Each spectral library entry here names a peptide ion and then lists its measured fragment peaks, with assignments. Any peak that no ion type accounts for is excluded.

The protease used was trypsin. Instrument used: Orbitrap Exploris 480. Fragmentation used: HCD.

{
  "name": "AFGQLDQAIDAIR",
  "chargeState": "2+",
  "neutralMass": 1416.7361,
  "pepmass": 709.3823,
  "peak_mz": [901.477, 1014.565, 120.081, 191.119, 658.389, 786.453, 219.112, 1199.646, 186.089, 587.351, 474.271, 359.244, 175.120, 769.427, 404.195, 300.158, 333.159, 884.444, 1182.618, 1142.626, 201.125, 101.072, 185.131, 700.368, 242.153, 229.121, 288.202, 220.118, 157.135],
  "height": [999, 619, 461, 445, 399, 396, 318, 304, 276, 264, 229, 213, 175, 162, 145, 136, 134, 123, 114, 109, 107, 93, 93, 88, 81, 78, 76, 71, 69],
  "label": ["y8", "y9", "immonium F", "a2", "y6", "y7", "b2", "y11", "internal-GQ", "y5", "y4", "y3", "y1", "y7-NH3", "b4", "internal-AID", "internal-FGQ", "y8-NH3", "y11-NH3", "y10", "internal-LD-CO", "immonium Q", "internal-AI", "p-H2O^2", "internal-QL", "internal-LD", "y2", "b2+i", "internal-AI-CO"]
}
Assignment confidence: 99%